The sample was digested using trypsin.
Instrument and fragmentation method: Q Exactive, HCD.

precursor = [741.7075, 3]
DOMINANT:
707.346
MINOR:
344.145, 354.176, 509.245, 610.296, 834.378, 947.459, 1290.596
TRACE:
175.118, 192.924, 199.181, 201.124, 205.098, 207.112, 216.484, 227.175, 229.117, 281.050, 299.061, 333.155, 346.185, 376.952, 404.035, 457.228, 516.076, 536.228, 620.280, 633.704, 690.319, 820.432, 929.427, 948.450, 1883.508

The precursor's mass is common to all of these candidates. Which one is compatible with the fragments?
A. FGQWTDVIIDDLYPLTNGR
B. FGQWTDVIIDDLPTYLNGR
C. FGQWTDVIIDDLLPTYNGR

FGQWTDVIIDDLLPTYNGR, labeled C.

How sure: 0.99
Fragment annotation:
- 175.118: y1
- 199.181: int. II-CO
- 201.124: int. ID-CO
- 205.098: b2
- 227.175: int. II
- 229.117: int. ID
- 333.155: b3
- 344.145: int. IDD
- 346.185: y3
- 354.176: y6²⁺
- 457.228: int. IIDD
- 509.245: y4
- 610.296: y5
- 620.280: b5
- 690.319: y6-NH3
- 707.346: y6
- 820.432: y7
- 834.378: b7
- 947.459: b8
- 1290.596: b11